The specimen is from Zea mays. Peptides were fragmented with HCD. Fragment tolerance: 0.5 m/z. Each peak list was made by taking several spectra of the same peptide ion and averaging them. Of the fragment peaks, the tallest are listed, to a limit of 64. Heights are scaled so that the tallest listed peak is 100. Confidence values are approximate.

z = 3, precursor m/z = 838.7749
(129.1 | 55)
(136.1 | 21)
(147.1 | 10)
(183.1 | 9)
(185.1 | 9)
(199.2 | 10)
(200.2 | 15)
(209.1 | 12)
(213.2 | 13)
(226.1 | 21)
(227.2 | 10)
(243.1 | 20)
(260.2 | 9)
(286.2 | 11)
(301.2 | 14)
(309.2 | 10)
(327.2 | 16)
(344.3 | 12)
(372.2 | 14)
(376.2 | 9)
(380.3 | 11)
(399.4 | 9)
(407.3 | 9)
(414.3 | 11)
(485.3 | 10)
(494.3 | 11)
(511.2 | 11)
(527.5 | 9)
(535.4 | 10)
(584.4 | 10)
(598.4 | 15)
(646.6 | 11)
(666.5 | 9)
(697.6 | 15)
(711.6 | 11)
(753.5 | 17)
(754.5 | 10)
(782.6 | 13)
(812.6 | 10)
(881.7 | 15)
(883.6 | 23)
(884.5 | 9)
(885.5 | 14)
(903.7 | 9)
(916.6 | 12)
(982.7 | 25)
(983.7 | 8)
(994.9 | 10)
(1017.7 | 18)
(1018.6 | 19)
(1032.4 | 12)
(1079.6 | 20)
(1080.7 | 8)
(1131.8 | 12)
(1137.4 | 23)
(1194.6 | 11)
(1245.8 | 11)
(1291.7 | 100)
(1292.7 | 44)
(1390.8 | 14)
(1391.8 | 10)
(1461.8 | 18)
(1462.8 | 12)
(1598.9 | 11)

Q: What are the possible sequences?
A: {"AK(ac)TAILLYHAVPDYYSMQFLK": "high"}

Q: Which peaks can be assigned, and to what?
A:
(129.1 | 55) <y1-H2O>
(136.1 | 21) <immonium Y>
(147.1 | 10) <y1>
(183.1 | 9) <?>
(185.1 | 9) <?>
(199.2 | 10) <?>
(200.2 | 15) <?>
(209.1 | 12) <?>
(213.2 | 13) <?>
(226.1 | 21) <?>
(227.2 | 10) <?>
(243.1 | 20) <?>
(260.2 | 9) <y2>
(286.2 | 11) <?>
(301.2 | 14) <?>
(309.2 | 10) <?>
(327.2 | 16) <?>
(344.3 | 12) <?>
(372.2 | 14) <?>
(376.2 | 9) <?>
(380.3 | 11) <?>
(399.4 | 9) <?>
(407.3 | 9) <y3>
(414.3 | 11) <b4>
(485.3 | 10) <?>
(494.3 | 11) <?>
(511.2 | 11) <?>
(527.5 | 9) <b5 or b9(2+)>
(535.4 | 10) <y4>
(584.4 | 10) <?>
(598.4 | 15) <?>
(646.6 | 11) <y10(2+)>
(666.5 | 9) <y5>
(697.6 | 15) <?>
(711.6 | 11) <?>
(753.5 | 17) <y6>
(754.5 | 10) <y6 isotope>
(782.6 | 13) <?>
(812.6 | 10) <?>
(881.7 | 15) <b15(2+) or y14(2+)>
(883.6 | 23) <?>
(884.5 | 9) <?>
(885.5 | 14) <?>
(903.7 | 9) <?>
(916.6 | 12) <b8 or y7>
(982.7 | 25) <?>
(983.7 | 8) <?>
(994.9 | 10) <y16(2+)>
(1017.7 | 18) <?>
(1018.6 | 19) <?>
(1032.4 | 12) <?>
(1079.6 | 20) <y8>
(1080.7 | 8) <y8 isotope>
(1131.8 | 12) <?>
(1137.4 | 23) <y19(2+)>
(1194.6 | 11) <y9>
(1245.8 | 11) <?>
(1291.7 | 100) <y10>
(1292.7 | 44) <y10 isotope>
(1390.8 | 14) <y11>
(1391.8 | 10) <y11 isotope>
(1461.8 | 18) <y12>
(1462.8 | 12) <y12 isotope>
(1598.9 | 11) <b14 or y13>

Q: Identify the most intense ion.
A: At m/z 1291.7 the ion is y10, which denotes the last 10 residues (PDYYSMQFLK), charge 1+.